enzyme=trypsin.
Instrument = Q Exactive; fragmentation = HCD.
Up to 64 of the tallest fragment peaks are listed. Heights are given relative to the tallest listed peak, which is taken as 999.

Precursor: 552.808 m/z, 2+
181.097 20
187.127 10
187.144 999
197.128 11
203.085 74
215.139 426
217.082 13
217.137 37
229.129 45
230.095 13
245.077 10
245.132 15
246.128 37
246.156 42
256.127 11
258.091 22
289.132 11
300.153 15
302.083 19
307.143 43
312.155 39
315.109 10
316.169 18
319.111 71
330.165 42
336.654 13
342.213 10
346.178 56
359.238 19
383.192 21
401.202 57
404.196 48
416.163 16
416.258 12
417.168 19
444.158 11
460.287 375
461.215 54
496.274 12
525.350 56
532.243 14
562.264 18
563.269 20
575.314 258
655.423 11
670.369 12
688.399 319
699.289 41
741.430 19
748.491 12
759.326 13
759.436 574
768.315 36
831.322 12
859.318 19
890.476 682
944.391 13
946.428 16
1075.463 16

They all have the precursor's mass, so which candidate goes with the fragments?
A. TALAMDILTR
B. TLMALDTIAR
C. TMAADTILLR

B - TLMALDTIAR. b and y ions with a match: 0 for A, 9 for B and 0 for C.

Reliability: very strong
Peaks accounted for: 187.144 (a2); 890.476 (y8); 759.436 (y7); 215.139 (b2); 460.287 (y4); 688.399 (y6); 575.314 (y5); 203.085 (internal MA); 401.202 (internal ALDT); 346.178 (b3); 229.129 (y2-NH3); 246.156 (y2); 330.165 (internal LDT); 312.155 (internal LDT-H2O); 217.137 (internal LM-CO); 741.430 (y7-H2O); 359.238 (y3); 316.169 (internal LMA); 245.132 (internal LM); 300.153 (internal ALD); 217.082 (internal DT); 197.128 (b2-H2O); 342.213 (y3-NH3)